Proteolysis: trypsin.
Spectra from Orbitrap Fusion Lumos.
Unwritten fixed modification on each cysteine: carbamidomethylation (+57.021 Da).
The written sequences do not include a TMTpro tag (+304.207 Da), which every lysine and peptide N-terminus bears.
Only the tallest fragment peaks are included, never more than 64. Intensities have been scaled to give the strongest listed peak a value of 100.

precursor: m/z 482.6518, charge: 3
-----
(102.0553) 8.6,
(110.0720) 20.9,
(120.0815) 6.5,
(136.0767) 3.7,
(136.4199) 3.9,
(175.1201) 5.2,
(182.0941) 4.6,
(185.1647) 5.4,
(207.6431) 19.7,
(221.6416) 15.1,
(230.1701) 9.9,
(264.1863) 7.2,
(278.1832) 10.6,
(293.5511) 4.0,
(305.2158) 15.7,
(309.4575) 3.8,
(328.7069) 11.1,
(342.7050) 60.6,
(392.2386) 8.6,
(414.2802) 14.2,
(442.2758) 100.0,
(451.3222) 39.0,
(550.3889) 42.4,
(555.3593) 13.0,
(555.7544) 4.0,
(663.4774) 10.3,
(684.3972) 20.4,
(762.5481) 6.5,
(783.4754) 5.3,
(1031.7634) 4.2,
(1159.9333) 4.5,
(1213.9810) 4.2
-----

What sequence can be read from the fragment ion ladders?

Given a precursor m/z of 482.6518 and a charge of 3+, the neutral mass equals 1444.934 Da.

y ions in order from the C-terminus, measured from water plus a proton (19.018):
y1 451.3222: +432.3044 = K(+304.21)
y2 550.3889: +99.0667 = V
y3 663.4774: +113.0885 = L/I
y4 762.5481: +99.0707 = V
Spacing between the final y ion and MH+: 683.39 = an open gap

b ions: N-terminus first, starting mass one proton (1.007):
b1 442.2758: +441.2685 = H with the terminal +304.21
b2 555.3593: +113.0835 = L/I
b3 684.3972: +129.0379 = E
b4 783.4754: +99.0782 = V
How far from the last b ion to MH+ minus water? 644.45 = an open gap

Peptide matched to the spectrum: HIEVIVK, computed mass 1444.926 Da. Note that the steps do not separate L from I.

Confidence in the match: almost certain
Annotated peaks:
442.2758,b1
342.7050,b3++
550.3889,y2
451.3222,y1
110.0720,H immonium
684.3972,b3
305.2158,whole tag
221.6416,b1++
414.2802,a1
555.3593,b2
278.1832,b2++
663.4774,y3
102.0553,E immonium
392.2386,b4++
762.5481,y4
783.4754,b4